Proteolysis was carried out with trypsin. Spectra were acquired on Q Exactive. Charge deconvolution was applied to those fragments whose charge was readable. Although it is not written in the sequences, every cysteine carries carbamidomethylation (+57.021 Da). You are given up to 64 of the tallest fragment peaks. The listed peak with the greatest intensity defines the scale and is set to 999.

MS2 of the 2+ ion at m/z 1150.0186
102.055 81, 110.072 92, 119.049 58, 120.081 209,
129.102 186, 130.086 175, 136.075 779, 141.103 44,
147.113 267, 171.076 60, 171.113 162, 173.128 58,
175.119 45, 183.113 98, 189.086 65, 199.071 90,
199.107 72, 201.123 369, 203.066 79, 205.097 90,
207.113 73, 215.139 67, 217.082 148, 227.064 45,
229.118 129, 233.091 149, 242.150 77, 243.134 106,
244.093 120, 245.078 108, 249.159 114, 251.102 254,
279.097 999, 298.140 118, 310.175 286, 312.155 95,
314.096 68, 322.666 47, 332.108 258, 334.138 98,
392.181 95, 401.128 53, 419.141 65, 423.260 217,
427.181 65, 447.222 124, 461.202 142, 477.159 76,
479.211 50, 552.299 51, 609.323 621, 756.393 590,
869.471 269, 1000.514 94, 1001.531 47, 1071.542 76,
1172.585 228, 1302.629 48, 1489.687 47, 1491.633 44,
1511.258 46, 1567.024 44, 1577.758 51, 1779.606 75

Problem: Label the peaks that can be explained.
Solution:
E immonium 102.055
F immonium 120.081
y(1)-18 129.102
y(1)-17 130.086
Y immonium 136.075
y(1) 147.113
int(ST-18) 171.076
int(LS-28) 173.128
int(LS-18) 183.113
int(ST) 189.086
int(SE-18) 199.071
int(LS) 201.123
int(DS) 203.066
int(FG) 205.097
int(EL-28) 215.139
int(SE) 217.082
int(ED-18) 227.064
int(DL) 229.118
int(EL) 243.134
int(ED) 245.078
a(2) 251.102
b(2) 279.097
y(2) 310.175
int(SED-18) 314.096
int(SED) 332.108
int(FGE) 334.138
b(3) 392.181
int(SEDS) 419.141
y(3) 423.260
int(IFGE) 447.222
b(4)-18 461.202
b(4) 479.211
y(4) 552.299
y(5) 609.323
y(6) 756.393
y(7) 869.471
y(8) 1000.514
y(9) 1071.542
y(10) 1172.585

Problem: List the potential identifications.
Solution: YDLSEDSSTETAMIFGELYK, probability 99%

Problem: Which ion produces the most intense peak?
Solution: m/z 279.097 corresponds to b(2), i.e. the first 2 residues (YD), charge 1+.

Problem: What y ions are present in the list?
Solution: y1, y2, y3, y4, y5, y6, y7, y8, y9 and y10.